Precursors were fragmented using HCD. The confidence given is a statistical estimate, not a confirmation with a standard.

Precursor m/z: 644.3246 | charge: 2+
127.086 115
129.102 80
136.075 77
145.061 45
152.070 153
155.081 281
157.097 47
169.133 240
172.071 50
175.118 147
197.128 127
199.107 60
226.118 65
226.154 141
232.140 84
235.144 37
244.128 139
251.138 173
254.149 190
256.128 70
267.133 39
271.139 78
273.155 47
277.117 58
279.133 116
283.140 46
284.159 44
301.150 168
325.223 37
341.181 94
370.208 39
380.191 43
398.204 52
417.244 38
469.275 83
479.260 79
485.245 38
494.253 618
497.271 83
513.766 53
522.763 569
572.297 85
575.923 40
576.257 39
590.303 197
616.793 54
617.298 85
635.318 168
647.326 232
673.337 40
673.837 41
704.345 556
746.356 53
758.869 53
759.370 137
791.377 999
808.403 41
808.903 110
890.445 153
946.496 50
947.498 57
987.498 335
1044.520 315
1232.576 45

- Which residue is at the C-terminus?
  Arginine [R].

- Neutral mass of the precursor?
  1286.635 Da, calculated as (m/z − 1.00728) × 2.

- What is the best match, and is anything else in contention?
  - SGVGPVSGGPGGFGR	99%

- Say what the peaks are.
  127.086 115 [internal GP-CO]
129.102 80 [internal GV-CO]
136.075 77 [?]
145.061 45 [b2+]
152.070 153 [?]
155.081 281 [internal GP]
157.097 47 [internal GV]
169.133 240 [internal PV-CO]
172.071 50 [?]
175.118 147 [y1+]
197.128 127 [internal PV]
199.107 60 [?]
226.118 65 [b3-H2O+]
226.154 141 [?]
232.140 84 [y2+]
235.144 37 [?]
244.128 139 [b3+]
251.138 173 [?]
254.149 190 [internal VGP]
256.128 70 [?]
267.133 39 [?]
271.139 78 [?]
273.155 47 [a4+]
277.117 58 [?]
279.133 116 [?]
283.140 46 [b4-H2O+]
284.159 44 [internal PVS]
301.150 168 [b4+]
325.223 37 [?]
341.181 94 [internal GPVS]
370.208 39 [a5+]
380.191 43 [b5-H2O+]
398.204 52 [b5+]
417.244 38 [?]
469.275 83 [a6+]
479.260 79 [b6-H2O+]
485.245 38 [y11-H2O++]
494.253 618 [y11++]
497.271 83 [b6+]
513.766 53 [?]
522.763 569 [y12++]
572.297 85 [y13++]
575.923 40 [?]
576.257 39 [?]
590.303 197 [y6+]
616.793 54 [?]
617.298 85 [?]
635.318 168 [precursor-H2O++]
647.326 232 [y7+]
673.337 40 [?]
673.837 41 [?]
704.345 556 [y8+]
746.356 53 [?]
758.869 53 [?]
759.370 137 [?]
791.377 999 [y9+]
808.403 41 [?]
808.903 110 [?]
890.445 153 [y10+]
946.496 50 [?]
947.498 57 [?]
987.498 335 [y11+]
1044.520 315 [y12+]
1232.576 45 [?]

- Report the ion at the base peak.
  It is y9+ at m/z 791.377: the last 9 residues (SGGPGGFGR), charge 1+.